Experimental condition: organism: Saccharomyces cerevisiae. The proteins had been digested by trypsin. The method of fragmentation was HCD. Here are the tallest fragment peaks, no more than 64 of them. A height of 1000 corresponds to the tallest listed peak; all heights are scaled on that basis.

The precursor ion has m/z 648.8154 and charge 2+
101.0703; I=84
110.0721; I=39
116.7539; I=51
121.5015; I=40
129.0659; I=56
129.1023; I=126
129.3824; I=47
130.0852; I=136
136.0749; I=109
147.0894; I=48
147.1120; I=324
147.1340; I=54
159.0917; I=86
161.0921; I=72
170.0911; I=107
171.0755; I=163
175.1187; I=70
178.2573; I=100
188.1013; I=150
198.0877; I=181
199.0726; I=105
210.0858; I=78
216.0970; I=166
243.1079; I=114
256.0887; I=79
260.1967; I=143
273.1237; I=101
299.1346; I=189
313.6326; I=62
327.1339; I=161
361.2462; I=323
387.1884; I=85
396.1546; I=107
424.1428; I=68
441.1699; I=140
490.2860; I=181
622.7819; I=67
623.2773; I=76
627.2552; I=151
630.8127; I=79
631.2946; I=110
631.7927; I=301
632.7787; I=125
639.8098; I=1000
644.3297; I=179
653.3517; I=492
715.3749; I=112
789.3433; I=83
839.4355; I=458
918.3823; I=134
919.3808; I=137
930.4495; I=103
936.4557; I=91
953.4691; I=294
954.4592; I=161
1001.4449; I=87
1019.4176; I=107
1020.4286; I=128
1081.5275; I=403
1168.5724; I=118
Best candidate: QSGANWYETIK, probability 99%
PTMs: none
Chemical formula: C58H85N15O19
Calculated mass: 1295.6146 Da
Error: +1.3 ppm
Share of listed intensity explained: 70%
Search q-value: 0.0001
Neutral mass: 1295.616 Da
Explained peaks: 639.81 [p-H2O++], 653.35 [y5], 839.44 [y6], 1081.53 [y9], 147.11 [y1], 361.25 [y3], 953.47 [y7], 198.09 [b2-H2O], 490.29 [y4], 216.10 [b2], 327.13 [b4-NH3], 627.26 [b6-NH3], 188.10 [a2], 260.20 [y2], 441.17 [b5-NH3], 919.38 [b8-H2O isotope], 130.09 [y1-NH3], 918.38 [b8-H2O], 1020.43 [b9-H2O isotope], 129.10 [y1-H2O], 1168.57 [y10], 243.11 [int. GAN], 136.07 [immonium Y], 1019.42 [b9-H2O], 199.07 [b2-NH3], 273.12 [b3], 936.46 [y7-NH3], 159.09 [immonium W], 101.07 [a1], 789.34 [b7-H2O], 256.09 [b3-NH3], 129.07 [int. GA]